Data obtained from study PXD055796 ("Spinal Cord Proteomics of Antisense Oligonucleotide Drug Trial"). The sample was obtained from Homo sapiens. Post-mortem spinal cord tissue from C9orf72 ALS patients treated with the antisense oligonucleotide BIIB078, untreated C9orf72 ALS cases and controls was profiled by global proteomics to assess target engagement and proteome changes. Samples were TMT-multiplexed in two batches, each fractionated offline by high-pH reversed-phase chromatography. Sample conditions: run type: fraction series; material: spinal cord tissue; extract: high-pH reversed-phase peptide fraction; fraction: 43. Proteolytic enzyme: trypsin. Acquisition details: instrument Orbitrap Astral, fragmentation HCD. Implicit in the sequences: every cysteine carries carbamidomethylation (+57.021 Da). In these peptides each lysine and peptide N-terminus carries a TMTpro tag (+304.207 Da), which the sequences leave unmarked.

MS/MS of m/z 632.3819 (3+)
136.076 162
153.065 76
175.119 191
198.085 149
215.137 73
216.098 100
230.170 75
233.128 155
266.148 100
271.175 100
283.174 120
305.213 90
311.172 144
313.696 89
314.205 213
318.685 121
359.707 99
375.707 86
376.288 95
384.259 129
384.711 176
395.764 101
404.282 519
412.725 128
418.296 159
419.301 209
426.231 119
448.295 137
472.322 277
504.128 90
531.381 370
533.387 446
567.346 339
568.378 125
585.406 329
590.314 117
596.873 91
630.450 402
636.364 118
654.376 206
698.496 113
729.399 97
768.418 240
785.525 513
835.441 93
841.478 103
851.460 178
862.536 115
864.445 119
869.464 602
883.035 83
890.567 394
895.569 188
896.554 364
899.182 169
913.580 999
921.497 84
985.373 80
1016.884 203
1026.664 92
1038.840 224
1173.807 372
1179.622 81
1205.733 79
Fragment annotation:
mz,ion
136.08,imm Y
175.12,y(1)
198.09,int NT-H2O
215.14,int TI
216.10,int NT
271.18,y(2)-NH3
305.21,cleaved tag
314.21,int SII
376.29,a(1)
384.26,y(3)-NH3
404.28,b(1)
472.32,y(4)
567.35,b(2)
568.38,y(5)-NH3
585.41,y(5)
636.36,b(3)-H2O
654.38,b(3)
698.50,y(6)
768.42,b(4)
785.53,y(7)
851.46,b(5)-H2O
869.46,b(5)
895.57,y(8)-H2O
896.55,y(8)-NH3
913.58,y(8)
1026.66,y(9)
1179.62,b(8)-H2O
Putative peptide: VYSNTIQSIIAIIR
P(correct): 99%
Elemental formula: C80[13C]7H148N20[15N]2O24
Cleavages seen: 11 of 13
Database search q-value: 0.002
Peptide ends: one end was not made by the enzyme
Residues whose order the peaks leave open: A11-I13